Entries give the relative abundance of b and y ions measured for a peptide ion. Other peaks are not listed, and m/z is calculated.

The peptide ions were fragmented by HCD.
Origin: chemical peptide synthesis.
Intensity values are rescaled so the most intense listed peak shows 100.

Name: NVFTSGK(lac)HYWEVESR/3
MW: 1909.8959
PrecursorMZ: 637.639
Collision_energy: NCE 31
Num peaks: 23
175.119 50 y1
214.119 68 b2
262.151 49 y2
361.187 25 b3
391.194 13 y3
462.235 14 b4
490.262 22 y4
549.267 1 b5
553.257 31 y8++
553.767 7 b9++
619.305 53 y5
653.315 19 y9++
681.826 27 y10++
725.341 39 y11++
775.865 37 y12++
805.384 37 y6
849.400 100 y13++
898.934 10 y14++
968.447 31 y7
1105.506 30 y8
1106.526 11 b9
1362.644 4 y10
1449.676 3 y11

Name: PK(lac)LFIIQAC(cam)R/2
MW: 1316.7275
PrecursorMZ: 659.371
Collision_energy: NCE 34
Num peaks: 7
175.119 20 y1
298.176 100 b2
411.260 41 b3
558.329 17 b4
671.413 6 b5
784.497 2 b6
912.555 1 b7

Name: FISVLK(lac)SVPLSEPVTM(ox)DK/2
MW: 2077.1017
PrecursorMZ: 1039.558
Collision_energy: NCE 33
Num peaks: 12
147.113 12 y1
261.160 24 b2
348.192 16 b3
409.175 9 y3
447.260 14 b4
510.223 23 y4
706.344 56 y6
922.419 12 y8
1132.555 100 y10
1231.624 12 y11
1318.656 27 y12
1518.772 21 y13

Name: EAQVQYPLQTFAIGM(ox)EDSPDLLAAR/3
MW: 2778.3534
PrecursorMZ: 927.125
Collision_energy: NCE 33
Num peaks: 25
175.119 38 y1
201.087 9 b2
246.156 19 y2
317.193 45 y3
329.146 67 b3
428.214 26 b4
430.277 28 y4
543.361 60 y5
556.273 19 b5
719.336 41 b6
755.441 89 y7
842.473 98 y8
929.473 7 b8
957.500 65 y9
1057.531 6 b9
1086.543 73 y10
1112.551 7 y20++
1158.579 10 b10
1233.578 24 y11
1290.599 100 y12
1376.684 9 b12
1403.683 30 y13
1474.721 17 y14
1621.789 8 y15
1722.837 6 y16